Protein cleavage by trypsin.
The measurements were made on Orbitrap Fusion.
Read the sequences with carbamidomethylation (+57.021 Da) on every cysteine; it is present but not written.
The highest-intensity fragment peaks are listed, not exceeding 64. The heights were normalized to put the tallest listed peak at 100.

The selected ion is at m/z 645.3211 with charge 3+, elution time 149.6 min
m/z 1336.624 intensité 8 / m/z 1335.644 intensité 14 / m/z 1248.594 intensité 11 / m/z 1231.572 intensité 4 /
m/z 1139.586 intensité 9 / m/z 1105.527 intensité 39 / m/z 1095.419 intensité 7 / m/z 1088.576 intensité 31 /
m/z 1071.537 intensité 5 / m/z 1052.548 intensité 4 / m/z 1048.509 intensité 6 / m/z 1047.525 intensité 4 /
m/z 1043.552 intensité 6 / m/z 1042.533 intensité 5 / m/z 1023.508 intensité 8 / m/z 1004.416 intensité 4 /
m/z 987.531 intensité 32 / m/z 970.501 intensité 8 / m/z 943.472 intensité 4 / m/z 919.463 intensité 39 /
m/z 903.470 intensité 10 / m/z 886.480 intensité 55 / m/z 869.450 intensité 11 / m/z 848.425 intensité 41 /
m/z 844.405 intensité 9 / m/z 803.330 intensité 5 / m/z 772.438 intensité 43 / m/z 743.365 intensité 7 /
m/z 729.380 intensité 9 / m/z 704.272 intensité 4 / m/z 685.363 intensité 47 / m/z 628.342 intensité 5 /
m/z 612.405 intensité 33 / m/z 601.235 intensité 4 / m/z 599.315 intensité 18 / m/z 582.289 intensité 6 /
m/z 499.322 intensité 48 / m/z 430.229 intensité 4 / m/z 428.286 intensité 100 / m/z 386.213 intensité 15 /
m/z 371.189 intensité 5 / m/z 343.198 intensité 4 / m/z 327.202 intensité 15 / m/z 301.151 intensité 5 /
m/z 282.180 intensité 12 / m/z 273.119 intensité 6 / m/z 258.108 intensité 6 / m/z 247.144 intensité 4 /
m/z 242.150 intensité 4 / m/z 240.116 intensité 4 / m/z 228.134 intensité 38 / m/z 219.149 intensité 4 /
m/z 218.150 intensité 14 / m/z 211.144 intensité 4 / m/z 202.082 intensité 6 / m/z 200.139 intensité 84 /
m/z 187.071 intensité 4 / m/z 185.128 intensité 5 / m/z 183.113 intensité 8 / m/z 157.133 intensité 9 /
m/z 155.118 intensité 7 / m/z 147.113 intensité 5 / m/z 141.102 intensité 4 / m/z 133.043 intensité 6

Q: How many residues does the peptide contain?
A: Residue count: 18.

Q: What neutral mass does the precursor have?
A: 1932.941 Da; that is (m/z − 1.00728) times 3.

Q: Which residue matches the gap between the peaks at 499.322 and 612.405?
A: The match is leucine or isoleucine (L/I): gap 113.083, residue mass 113.084.

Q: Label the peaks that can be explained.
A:
- y(1), 147.11
- y(2), 218.15
- y(4), 428.29
- y(5), 499.32
- y(6), 612.41
- y(7), 772.44
- y(8), 886.48
- y(9), 987.53
- y(10), 1088.58
- y(12), 1335.64
- b(2), 228.13
- b(3), 327.20
- b(6), 599.32
- y(8)-NH3, 869.45
- y(9)-NH3, 970.50
- y(11)-NH3, 1231.57
- b(6)-NH3, 582.29
- a(2), 200.14
- int(LA-CO), 157.13
- int(LA), 185.13
- int(SN), 202.08
- int(PL), 211.14
- int(SNA), 273.12
- int(LAP), 282.18
- int(VSN), 301.15
- imm. C(cam), 133.04

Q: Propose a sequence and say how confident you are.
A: NIVSNASCTTNCLAPLAK (99%)

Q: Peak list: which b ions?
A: b2, b3 and b6.